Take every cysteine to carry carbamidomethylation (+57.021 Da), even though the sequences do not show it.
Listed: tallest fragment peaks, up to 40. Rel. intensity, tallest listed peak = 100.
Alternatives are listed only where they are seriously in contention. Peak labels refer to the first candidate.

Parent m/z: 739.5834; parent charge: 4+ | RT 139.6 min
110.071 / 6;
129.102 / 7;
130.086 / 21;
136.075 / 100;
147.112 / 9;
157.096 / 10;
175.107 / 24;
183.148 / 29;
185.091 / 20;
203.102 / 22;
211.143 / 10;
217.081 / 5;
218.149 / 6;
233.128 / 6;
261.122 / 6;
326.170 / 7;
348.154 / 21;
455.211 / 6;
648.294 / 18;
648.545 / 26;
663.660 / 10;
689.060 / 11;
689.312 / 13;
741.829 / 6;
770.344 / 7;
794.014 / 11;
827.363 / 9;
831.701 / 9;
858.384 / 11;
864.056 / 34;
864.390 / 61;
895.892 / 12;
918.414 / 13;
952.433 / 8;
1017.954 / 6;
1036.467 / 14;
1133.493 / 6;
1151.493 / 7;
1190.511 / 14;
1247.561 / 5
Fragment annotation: 147.112 (y1 +K) | 218.149 (y2 +A) | 1036.467 (y9) | 1151.493 (y10 +N(deam)) | 741.829 (y13^2+ +PPH) | 770.344 (y14^2+ +G) | 827.363 (y15^2+ +N) | 895.892 (y16^2+ +H) | 952.433 (y17^2+ +I) | 1017.954 (y18^2+ +M) | 1190.511 (y21^2+ +DET) | 794.014 (y21^3+) | 831.701 (y22^3+ +I) | 864.056 (y23^3+ +P) | 648.294 (y23^4+) | 918.414 (y24^3+ +Y) | 689.060 (y24^4+) | 203.102 (b2 +TT) | 129.102 (y1-H2O) | 130.086 (y1-NH3) | 1133.493 (y10-H2O) | 185.091 (b2-H2O) | 348.154 (b3-H2O) | 175.107 (a2) | 183.148 (internal-PI-CO) | 211.143 (internal-PI) | 233.128 (internal-YP-CO) | 261.122 (internal-YP) | 326.170 (internal-PID) | 455.211 (internal-PIDE) | 110.071 (imm H) | 136.075 (imm Y) | 648.545 (y23^4+ isotope) | 689.312 (y24^4+ isotope) | 864.390 (y23^3+ isotope)
Call: TTYPIDETMIHNGPPHN(deam)SNFGYSYAK (prob. 0.95)
PTMs: deamidation on N17
Elemental formula: C132H187N33O43S
Precursor mass error: -4.6 ppm
Cleavages seen: 14 of 25
Order not shown by the fragments: D6-T8, P14-H16, S18-Y24

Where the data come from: The biological material was derived from Homo sapiens. Conditions of this sample: material: colorectal tissue, microdissected cells (FFPE); clinical group: adenoma. The sample was digested using trypsin. Ions fragmented via HCD.